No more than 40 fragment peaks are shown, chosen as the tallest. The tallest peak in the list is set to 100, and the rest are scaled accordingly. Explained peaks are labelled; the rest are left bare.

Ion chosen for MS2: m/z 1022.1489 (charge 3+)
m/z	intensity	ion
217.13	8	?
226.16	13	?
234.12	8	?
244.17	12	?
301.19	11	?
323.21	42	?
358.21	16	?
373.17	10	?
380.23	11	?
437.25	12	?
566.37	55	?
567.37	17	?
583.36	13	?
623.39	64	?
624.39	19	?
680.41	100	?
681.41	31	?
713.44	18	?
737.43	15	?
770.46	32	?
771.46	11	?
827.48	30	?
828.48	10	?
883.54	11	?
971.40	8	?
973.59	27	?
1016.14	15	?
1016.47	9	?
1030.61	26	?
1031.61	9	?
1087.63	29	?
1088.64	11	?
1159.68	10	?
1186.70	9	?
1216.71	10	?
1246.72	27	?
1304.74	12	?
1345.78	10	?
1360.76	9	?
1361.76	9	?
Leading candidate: unidentified
Measured neutral mass: 3063.425 Da

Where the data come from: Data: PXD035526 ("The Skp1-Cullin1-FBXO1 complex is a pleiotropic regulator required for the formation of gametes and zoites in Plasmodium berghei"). The analysed material came from Plasmodium berghei anka. Fragment tolerance: 0.5 m/z.